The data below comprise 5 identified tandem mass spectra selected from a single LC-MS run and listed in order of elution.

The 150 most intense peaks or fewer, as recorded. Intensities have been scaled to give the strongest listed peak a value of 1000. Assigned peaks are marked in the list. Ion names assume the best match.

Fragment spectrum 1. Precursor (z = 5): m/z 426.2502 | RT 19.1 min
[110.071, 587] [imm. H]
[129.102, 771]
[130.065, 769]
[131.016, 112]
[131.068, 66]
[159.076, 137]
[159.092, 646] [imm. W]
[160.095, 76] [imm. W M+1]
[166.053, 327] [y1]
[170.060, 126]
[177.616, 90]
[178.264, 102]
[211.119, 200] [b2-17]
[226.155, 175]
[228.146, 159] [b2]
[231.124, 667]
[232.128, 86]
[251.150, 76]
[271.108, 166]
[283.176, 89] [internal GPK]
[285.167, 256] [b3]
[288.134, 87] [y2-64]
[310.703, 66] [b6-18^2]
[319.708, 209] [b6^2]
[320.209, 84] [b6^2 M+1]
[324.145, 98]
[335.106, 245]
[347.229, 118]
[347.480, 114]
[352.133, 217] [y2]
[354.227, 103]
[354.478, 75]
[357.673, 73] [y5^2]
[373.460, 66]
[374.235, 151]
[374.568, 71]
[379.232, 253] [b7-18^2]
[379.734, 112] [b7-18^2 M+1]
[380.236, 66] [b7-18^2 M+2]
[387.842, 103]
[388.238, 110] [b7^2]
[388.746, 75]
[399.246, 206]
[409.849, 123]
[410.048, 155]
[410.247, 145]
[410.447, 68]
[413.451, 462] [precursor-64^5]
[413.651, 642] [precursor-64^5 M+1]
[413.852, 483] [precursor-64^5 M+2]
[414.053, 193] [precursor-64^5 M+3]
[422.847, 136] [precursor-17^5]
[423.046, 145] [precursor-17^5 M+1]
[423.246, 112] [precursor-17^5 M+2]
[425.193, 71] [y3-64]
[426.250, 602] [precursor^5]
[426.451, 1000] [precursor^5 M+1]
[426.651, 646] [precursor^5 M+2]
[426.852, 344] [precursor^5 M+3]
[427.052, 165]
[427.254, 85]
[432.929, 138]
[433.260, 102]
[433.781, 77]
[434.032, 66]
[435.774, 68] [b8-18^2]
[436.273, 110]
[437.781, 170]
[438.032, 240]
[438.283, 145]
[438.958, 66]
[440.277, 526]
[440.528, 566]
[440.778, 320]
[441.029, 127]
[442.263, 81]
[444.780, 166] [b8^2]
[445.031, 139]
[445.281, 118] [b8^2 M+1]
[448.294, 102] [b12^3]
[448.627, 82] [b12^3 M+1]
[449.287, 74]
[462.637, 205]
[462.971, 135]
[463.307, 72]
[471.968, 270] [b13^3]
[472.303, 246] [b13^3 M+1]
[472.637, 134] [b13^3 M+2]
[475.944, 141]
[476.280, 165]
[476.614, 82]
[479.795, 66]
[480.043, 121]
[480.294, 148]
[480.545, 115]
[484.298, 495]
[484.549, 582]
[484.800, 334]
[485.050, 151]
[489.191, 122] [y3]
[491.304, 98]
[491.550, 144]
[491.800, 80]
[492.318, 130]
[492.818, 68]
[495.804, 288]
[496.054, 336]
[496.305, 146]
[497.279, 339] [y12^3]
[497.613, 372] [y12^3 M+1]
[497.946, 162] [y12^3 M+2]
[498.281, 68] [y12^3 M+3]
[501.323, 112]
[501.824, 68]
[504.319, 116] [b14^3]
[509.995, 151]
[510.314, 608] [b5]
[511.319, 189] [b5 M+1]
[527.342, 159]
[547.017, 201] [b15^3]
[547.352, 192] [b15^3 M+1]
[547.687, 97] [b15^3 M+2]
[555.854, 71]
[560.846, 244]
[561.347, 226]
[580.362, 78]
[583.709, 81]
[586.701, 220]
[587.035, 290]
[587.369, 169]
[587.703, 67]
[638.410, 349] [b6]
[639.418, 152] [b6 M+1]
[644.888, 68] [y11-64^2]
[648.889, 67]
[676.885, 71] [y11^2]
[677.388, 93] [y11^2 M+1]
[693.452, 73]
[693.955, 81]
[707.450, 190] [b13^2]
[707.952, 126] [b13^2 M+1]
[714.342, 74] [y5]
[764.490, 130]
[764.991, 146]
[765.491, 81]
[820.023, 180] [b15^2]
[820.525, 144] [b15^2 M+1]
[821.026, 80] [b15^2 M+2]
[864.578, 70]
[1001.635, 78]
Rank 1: ARGPKKHLKRVAAPKHWM[Oxidation]
Reliability: 0.99
Close rivals: none in contention
Elemental formula: C96H159N33O20S | Monoisotopic mass: 2126.2160 Da

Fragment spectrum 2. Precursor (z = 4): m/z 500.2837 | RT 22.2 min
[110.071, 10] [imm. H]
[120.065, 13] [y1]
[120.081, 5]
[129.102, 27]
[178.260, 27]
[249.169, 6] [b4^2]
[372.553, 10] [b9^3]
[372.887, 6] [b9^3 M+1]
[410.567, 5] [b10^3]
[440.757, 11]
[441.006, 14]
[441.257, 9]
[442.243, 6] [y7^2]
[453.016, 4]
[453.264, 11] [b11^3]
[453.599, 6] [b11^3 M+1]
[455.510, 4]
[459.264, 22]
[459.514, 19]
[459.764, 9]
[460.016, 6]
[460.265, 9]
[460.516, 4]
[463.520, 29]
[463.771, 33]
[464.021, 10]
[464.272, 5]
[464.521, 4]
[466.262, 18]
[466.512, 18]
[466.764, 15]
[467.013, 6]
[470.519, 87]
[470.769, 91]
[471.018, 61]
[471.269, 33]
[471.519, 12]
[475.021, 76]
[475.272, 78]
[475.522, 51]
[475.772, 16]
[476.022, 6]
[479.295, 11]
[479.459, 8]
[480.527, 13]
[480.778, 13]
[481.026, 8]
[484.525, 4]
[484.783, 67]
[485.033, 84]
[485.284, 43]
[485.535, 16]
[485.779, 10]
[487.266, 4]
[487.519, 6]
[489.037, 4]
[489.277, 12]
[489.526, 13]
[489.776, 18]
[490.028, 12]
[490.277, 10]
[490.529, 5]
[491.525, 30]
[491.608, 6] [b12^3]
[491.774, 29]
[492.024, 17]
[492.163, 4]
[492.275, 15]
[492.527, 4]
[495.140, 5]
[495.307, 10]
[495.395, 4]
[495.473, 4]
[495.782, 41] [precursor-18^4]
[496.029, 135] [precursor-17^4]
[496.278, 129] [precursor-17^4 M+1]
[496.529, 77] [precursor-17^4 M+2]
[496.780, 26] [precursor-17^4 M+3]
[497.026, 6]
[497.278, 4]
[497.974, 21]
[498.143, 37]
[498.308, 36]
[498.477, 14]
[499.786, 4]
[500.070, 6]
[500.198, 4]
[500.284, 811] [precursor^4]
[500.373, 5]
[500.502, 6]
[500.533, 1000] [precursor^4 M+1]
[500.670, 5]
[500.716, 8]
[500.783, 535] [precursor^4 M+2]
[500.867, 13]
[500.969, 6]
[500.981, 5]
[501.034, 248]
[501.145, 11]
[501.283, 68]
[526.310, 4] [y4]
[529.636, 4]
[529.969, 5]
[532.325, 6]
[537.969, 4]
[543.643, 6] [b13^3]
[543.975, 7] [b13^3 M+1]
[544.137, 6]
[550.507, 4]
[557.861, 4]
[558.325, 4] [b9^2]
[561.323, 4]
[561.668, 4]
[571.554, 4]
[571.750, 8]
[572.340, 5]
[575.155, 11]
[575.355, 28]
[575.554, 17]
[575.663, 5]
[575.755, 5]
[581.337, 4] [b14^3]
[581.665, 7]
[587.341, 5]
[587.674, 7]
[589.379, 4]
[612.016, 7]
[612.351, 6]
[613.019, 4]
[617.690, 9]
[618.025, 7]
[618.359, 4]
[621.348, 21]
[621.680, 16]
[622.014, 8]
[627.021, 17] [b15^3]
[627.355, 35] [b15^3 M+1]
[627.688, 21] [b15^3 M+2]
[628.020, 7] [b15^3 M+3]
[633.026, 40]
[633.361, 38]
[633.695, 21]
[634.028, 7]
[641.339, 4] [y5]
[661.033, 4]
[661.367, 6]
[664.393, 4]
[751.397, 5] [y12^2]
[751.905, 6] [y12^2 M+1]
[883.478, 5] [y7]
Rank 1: ALRRYVRAENKDRLHT
Reliability: 0.99
Close rivals: none in contention
Elemental formula: C85H144N32O24 | Monoisotopic mass: 1997.1031 Da | Protein: Amyloid beta precursor like protein 2 (APLP2, Q06481) | Protein positions: 492-507

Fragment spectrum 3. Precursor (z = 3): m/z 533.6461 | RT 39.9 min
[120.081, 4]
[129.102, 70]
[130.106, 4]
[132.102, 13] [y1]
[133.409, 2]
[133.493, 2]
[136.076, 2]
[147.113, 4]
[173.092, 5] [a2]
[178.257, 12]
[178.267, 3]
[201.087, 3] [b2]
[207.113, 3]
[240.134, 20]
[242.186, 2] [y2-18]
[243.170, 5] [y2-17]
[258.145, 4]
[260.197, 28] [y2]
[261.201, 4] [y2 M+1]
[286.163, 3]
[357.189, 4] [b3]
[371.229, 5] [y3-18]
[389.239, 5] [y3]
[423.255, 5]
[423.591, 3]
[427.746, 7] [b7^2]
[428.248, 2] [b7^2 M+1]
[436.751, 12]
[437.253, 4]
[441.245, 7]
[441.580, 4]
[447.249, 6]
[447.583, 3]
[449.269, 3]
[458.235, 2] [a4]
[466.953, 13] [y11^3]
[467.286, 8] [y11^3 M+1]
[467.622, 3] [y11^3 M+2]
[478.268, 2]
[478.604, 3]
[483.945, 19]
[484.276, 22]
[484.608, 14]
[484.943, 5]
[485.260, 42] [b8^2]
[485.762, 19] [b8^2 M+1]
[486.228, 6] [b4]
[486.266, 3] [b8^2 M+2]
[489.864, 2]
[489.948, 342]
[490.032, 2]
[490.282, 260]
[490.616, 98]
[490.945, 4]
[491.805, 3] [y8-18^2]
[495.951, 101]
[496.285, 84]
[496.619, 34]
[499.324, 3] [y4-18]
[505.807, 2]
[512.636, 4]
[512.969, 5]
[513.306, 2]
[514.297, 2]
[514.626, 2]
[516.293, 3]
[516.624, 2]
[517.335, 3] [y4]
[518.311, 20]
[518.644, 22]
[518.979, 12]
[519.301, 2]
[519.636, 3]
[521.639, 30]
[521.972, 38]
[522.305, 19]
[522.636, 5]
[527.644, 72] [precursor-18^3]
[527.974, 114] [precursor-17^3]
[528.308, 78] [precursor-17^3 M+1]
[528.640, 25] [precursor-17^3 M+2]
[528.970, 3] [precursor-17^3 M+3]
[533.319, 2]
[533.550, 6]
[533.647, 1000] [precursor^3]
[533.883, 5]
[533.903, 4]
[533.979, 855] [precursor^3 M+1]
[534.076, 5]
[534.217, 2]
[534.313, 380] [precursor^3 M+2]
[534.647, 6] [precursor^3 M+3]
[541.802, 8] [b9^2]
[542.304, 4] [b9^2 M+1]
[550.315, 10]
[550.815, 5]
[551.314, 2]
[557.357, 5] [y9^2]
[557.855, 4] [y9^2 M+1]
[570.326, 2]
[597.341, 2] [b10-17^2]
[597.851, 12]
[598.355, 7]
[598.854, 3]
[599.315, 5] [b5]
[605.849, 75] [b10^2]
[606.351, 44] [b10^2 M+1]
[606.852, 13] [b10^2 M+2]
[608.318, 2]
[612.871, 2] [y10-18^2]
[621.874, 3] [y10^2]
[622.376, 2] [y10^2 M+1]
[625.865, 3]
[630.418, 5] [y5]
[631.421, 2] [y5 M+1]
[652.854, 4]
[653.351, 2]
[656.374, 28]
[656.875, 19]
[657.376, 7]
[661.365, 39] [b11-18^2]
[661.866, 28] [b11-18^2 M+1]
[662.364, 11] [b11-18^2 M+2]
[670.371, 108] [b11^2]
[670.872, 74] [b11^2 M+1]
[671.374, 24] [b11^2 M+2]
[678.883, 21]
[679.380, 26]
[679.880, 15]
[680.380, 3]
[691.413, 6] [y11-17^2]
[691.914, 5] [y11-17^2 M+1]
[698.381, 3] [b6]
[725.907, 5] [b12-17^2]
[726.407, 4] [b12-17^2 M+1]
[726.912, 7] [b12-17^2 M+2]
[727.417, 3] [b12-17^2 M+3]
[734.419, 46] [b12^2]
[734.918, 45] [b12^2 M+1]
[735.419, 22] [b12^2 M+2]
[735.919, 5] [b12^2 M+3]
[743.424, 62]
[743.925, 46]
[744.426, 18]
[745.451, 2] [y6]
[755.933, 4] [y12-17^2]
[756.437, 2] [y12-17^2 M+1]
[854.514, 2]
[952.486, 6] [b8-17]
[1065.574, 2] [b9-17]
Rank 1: AEREIVRDIKEKL
Reliability: 0.99
Close rivals: none in contention
Elemental formula: C69H123N21O22 | Monoisotopic mass: 1597.9152 Da

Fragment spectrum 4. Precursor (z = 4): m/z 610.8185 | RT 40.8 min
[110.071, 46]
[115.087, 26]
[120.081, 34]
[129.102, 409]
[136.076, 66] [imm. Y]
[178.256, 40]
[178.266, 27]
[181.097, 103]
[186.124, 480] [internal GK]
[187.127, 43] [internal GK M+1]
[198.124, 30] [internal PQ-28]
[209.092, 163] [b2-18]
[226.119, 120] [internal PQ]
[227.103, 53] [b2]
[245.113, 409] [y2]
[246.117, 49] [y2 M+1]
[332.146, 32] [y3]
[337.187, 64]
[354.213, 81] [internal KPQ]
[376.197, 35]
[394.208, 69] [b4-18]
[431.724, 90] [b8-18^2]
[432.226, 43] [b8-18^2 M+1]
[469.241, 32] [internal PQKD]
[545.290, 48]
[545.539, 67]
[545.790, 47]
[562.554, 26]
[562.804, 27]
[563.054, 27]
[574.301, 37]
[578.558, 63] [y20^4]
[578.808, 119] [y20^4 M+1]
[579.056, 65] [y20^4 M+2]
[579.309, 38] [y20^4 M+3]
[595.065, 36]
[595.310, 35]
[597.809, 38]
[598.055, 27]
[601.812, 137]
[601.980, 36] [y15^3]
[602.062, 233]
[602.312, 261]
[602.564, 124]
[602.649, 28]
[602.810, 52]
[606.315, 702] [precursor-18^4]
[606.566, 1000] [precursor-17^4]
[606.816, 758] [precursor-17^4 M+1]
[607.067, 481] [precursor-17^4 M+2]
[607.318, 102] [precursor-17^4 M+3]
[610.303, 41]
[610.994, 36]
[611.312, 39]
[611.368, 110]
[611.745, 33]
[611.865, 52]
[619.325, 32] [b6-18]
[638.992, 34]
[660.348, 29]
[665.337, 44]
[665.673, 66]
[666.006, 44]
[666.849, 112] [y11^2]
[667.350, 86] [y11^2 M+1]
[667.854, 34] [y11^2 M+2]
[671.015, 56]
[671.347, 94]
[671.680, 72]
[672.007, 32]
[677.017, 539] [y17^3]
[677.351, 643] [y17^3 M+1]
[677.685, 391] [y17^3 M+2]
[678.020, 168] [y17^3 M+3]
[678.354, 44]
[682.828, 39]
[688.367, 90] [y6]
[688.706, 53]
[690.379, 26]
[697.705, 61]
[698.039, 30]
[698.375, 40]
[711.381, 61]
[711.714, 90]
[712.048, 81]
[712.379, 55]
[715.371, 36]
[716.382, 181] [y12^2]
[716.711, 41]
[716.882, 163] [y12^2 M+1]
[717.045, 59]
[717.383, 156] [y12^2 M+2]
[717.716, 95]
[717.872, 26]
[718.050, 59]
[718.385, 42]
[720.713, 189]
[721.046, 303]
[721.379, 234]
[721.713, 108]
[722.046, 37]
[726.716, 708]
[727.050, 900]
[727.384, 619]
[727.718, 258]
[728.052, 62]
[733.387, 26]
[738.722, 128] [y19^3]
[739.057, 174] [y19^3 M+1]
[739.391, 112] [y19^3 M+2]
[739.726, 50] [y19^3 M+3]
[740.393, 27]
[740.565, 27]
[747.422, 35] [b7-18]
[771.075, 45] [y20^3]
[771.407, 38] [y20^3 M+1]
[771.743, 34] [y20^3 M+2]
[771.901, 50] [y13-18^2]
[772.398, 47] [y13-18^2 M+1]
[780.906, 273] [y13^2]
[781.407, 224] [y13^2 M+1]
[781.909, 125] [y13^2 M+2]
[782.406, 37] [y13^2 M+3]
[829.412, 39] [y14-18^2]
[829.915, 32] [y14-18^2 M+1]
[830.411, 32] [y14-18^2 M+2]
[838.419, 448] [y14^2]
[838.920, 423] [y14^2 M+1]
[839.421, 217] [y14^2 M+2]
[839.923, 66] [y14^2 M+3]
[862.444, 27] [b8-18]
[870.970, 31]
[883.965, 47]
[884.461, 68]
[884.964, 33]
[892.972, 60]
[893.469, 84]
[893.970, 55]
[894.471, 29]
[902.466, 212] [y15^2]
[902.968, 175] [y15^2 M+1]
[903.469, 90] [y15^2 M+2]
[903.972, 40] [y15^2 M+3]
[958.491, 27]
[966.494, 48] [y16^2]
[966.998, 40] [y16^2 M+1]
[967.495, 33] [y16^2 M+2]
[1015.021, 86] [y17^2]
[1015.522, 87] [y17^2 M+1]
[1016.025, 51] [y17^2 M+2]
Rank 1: EPGKPQKDEVLRYPDRSLSPE
Reliability: 0.99
Close rivals: none in contention
Elemental formula: C106H170N30O36 | Monoisotopic mass: 2439.2394 Da | Protein: Microtubule-associated protein 1A (MAP1A, P78559) | Protein positions: 1128-1148

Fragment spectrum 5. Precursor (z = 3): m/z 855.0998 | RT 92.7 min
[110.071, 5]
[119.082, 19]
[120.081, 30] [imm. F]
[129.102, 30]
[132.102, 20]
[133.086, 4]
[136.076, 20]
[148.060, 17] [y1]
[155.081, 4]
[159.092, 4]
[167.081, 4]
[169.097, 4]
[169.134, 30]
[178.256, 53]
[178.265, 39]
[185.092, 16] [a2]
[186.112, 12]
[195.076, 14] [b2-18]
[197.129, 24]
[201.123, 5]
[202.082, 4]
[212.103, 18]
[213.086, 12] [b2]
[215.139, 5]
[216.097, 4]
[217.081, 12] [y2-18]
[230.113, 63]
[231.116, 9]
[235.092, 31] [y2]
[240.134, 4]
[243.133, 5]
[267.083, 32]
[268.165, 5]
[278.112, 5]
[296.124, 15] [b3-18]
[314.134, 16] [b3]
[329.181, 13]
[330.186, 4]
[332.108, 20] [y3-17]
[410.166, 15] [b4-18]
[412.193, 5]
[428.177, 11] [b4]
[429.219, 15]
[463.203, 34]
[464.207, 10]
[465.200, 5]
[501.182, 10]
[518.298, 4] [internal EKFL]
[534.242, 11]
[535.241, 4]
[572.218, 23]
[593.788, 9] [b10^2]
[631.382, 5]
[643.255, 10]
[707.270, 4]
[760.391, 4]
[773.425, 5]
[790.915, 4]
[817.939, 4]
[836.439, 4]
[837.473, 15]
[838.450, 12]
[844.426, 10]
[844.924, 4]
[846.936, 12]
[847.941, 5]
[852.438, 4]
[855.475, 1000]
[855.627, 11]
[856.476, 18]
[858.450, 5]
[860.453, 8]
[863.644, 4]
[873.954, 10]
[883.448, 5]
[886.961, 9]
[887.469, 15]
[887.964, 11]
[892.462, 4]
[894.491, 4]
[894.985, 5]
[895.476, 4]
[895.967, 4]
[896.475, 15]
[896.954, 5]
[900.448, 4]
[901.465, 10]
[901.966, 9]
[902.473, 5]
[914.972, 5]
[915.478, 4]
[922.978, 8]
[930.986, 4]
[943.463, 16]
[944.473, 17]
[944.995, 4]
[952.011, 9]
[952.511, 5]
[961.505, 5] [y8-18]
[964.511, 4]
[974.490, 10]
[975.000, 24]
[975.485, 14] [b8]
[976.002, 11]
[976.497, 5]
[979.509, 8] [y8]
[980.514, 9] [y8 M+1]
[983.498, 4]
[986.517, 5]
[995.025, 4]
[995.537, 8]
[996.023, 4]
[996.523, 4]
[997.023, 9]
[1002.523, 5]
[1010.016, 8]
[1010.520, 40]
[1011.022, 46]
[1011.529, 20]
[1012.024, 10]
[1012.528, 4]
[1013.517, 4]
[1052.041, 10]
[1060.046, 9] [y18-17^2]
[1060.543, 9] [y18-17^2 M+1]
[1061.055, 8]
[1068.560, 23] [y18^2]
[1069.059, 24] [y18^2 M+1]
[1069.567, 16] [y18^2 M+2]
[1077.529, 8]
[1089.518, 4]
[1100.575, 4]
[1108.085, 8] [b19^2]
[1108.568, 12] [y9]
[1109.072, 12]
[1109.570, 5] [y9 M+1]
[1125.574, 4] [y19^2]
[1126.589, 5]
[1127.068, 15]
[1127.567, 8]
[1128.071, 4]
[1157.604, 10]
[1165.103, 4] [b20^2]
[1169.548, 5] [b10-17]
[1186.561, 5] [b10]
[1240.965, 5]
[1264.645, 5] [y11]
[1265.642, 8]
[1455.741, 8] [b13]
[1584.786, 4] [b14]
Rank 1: DPTNPFRFPNIGVEKFLELNSE
Reliability: 0.99
Close rivals: none in contention
Elemental formula: C117H175N29O36 | Monoisotopic mass: 2562.2755 Da | Protein: Disintegrin and metalloproteinase domain-containing protein 10 (ADAM10, O14672) | Protein positions: 285-306

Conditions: The sample analysed here came from Homo sapiens. Sample details: material: brain tumor tissue; clinical group: medulloblastoma; extract: HLA class II immunoprecipitation (Tü39 and L243). No digest: the peptides were measured without adding a protease. Note that the data were acquired on Orbitrap Fusion Lumos with HCD fragmentation.